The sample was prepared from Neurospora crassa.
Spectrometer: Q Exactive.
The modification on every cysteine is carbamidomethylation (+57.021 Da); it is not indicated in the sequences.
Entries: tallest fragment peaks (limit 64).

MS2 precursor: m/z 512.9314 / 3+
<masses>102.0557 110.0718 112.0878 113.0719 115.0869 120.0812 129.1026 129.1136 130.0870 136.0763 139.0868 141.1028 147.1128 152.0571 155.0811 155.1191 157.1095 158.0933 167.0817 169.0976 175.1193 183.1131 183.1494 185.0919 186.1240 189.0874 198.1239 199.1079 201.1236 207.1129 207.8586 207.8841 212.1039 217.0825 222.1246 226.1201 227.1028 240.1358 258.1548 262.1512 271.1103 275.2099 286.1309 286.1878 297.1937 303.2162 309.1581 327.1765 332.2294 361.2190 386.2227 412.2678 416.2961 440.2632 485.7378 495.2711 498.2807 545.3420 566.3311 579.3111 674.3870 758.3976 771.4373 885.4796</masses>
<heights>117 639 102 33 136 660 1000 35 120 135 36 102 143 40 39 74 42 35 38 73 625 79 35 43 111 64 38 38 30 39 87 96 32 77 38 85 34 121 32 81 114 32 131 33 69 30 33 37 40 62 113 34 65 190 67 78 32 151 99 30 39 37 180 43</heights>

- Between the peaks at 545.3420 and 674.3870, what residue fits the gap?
  The residue matching the gap of 129.0450 is glutamate (E), residue mass 129.0426.

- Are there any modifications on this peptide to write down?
  The answer is yes: phosphorylation on S3.

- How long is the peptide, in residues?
  It has 12 residues.

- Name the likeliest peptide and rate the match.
  - EKS[Phospho]VKNPEELKR 99%

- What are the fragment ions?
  {"175.12": "y1", "303.22": "y2", "416.30": "y3", "545.34": "y4", "674.39": "y5", "771.44": "y6", "386.22": "y6^2", "885.48": "y7", "157.11": "y1-H2O", "158.09": "y1-NH3", "286.19": "y2-NH3", "498.28": "y8-H2O^2", "240.14": "b2-H2O", "102.06": "a1", "112.09": "immonium R-NH3", "129.11": "immonium R"}

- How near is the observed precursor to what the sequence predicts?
  Error +1.0 ppm vs. calculated m/z 512.9309.

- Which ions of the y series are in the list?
  y1, y2, y3, y4, y5, y6 and y7.

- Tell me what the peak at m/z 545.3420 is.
  What appears at m/z 545.3420 is y4, namely the last 4 residues (ELKR), charge 1+.